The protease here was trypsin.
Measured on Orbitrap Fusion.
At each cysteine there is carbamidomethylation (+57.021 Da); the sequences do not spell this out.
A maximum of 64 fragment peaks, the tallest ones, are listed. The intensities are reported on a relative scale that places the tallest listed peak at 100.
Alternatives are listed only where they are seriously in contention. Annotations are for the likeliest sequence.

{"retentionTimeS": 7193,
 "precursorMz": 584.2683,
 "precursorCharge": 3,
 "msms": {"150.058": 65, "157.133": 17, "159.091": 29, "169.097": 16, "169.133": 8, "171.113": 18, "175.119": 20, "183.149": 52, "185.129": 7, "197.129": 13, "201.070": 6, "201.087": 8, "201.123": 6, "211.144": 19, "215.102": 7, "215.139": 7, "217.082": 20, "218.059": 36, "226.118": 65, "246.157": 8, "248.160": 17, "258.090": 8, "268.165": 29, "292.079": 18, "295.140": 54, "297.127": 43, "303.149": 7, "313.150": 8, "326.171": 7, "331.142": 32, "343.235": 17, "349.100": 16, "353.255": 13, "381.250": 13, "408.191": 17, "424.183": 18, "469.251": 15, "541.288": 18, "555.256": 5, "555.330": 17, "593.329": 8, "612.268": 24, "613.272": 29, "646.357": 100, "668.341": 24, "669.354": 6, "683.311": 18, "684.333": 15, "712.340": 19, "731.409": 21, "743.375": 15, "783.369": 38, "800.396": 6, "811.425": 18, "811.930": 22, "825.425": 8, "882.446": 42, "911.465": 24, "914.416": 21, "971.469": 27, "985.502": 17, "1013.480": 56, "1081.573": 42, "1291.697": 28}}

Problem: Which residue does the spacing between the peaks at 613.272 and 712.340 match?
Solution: Observed 99.068, residue mass 99.068, matched to valine (V).

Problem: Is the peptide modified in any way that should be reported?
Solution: None.

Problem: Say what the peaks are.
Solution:
150.058  y1
297.127  y2
215.102  b2
613.272  b6
712.340  b7
825.425  b8
882.446  b9
1013.480  b10

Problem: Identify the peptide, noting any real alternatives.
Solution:
1. VDGGFHVLGMPQSEFM (secure)
Probable co-eluting peptide: MCGLPIGIKDLFCTK/3 at m/z 584.96, with y2 248.160, b2 292.079, b3 349.100, y3 408.191, y4 555.256, y5 668.341, y6 783.369, y7 911.465, y9 1081.573